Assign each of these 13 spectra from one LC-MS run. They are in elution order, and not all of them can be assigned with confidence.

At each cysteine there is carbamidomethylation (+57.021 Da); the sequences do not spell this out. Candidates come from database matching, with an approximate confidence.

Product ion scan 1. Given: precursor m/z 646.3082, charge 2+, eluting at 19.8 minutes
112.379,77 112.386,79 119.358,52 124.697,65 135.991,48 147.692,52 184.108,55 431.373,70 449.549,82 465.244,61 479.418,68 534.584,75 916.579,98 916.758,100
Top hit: unidentified

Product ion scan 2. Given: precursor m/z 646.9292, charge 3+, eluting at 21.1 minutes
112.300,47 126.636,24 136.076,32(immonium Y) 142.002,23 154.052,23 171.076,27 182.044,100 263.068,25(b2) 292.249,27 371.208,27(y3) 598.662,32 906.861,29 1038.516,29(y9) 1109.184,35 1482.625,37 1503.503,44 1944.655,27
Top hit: DM[Oxidation]GGYCSNPNVNQDHSK - very weak

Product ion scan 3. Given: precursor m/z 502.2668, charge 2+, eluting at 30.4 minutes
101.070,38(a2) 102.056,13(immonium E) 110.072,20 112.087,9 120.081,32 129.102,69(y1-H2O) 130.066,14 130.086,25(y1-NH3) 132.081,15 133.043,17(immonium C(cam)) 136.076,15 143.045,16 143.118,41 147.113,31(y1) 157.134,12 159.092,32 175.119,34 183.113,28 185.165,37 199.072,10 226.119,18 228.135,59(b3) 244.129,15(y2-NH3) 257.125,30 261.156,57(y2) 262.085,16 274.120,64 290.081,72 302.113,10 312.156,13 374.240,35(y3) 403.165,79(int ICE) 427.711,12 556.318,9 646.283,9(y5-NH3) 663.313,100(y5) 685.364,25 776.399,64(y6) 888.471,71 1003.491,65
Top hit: GAVICELNK - strong

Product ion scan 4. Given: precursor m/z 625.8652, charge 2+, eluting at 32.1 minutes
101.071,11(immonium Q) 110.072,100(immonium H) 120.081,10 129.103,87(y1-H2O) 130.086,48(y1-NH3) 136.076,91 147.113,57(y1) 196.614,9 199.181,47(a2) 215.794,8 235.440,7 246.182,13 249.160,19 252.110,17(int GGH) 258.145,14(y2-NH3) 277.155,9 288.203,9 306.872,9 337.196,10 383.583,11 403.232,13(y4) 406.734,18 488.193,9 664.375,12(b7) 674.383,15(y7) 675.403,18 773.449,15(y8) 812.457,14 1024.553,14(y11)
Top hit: IIGGHVSIAGAQK - strong

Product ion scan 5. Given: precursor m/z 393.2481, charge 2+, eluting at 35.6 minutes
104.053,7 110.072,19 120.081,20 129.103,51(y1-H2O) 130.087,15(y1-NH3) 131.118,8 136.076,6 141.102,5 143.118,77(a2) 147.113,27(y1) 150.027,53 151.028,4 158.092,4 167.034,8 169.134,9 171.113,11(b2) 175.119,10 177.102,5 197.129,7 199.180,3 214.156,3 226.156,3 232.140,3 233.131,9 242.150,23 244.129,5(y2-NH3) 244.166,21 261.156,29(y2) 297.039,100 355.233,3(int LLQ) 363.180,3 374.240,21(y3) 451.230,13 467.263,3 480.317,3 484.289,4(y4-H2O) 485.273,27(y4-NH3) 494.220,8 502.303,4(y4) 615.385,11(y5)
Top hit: GLLQLNK - strong

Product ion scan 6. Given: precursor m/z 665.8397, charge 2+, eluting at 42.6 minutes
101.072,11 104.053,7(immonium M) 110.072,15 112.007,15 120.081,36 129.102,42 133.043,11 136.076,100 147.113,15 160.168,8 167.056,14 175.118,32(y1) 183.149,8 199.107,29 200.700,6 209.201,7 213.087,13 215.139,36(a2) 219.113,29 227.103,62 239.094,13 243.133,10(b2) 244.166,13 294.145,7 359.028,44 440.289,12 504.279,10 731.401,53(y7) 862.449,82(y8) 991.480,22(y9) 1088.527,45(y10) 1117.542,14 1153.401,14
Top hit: IEPEMSGVEALR - strong

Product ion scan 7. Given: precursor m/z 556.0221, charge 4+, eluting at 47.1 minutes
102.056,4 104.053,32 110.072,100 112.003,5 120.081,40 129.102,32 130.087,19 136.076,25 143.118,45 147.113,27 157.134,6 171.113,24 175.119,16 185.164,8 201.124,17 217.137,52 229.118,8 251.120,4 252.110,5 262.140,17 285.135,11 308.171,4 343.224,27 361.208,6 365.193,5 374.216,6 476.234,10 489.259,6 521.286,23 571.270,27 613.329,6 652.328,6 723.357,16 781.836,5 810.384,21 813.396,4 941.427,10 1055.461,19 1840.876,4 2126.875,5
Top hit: no peptide assigned
A peptide near this m/z would explain some peaks: MIINHNMSAMFAQR/3 at m/z 555.27, with y1 = 175.119, y3 = 374.216, y4 = 521.286, y5 = 652.328, b6 = 723.357, b8 = 941.427

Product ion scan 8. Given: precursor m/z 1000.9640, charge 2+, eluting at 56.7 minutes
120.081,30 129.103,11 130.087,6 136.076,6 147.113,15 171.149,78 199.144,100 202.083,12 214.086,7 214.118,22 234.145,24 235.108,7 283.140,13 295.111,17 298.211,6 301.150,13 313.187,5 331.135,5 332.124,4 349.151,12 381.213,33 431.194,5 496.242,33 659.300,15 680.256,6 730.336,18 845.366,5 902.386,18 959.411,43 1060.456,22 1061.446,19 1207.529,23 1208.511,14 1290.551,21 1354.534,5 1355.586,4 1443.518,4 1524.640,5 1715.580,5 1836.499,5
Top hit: none found
A peptide near this m/z would explain some peaks: VVVNSFM[Oxidation]FTGGDAYDFSK/2 at m/z 1000.46, with y1 = 147.113, b2 = 199.144, y2 = 234.145, b3 = 298.211, y3 = 381.213, y4 = 496.242, y5 = 659.300, y6 = 730.336, y7 = 845.366, y8 = 902.386, y9 = 959.411, y10 = 1060.456, y11 = 1207.529

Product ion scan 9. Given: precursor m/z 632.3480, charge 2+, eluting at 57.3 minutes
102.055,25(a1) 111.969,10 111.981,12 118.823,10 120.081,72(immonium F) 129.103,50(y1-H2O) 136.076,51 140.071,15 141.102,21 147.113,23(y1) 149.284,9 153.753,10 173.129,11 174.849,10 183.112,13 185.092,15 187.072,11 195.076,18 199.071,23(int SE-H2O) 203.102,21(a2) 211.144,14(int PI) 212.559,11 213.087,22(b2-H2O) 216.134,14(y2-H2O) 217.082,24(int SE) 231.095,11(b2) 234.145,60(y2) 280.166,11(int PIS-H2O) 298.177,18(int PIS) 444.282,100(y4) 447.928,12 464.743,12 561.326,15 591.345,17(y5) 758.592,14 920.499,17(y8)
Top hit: ETLSELFPISK - strong

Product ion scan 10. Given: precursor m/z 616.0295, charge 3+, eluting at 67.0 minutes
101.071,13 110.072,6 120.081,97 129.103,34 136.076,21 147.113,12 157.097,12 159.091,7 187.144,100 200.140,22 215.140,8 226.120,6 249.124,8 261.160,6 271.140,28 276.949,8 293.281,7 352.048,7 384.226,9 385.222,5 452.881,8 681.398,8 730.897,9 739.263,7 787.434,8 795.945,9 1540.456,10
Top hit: not identified

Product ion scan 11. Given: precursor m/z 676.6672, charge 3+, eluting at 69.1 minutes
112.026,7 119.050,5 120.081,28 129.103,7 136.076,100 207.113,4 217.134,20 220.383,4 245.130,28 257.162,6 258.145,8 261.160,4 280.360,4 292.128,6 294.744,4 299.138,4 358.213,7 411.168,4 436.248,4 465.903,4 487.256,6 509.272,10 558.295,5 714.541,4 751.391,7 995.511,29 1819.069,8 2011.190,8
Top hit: unidentified

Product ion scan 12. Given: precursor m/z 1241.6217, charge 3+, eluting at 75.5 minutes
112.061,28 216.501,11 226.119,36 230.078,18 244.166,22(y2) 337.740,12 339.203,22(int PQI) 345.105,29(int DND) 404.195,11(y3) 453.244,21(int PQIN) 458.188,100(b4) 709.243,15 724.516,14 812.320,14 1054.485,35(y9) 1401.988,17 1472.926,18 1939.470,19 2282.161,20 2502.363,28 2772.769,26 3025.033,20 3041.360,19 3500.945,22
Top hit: LDNDIVPQINILWDNPYTISDKTPGTFTFCPK - weak

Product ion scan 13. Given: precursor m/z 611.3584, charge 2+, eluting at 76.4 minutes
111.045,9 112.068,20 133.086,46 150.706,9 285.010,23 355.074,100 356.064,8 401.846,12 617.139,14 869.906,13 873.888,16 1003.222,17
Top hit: none found

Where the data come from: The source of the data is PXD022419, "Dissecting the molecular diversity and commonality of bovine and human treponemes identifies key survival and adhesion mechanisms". Sample details: organism: Treponema pedis; material: cell pellet. Cleaved with trypsin. Spectra were acquired on Q Exactive.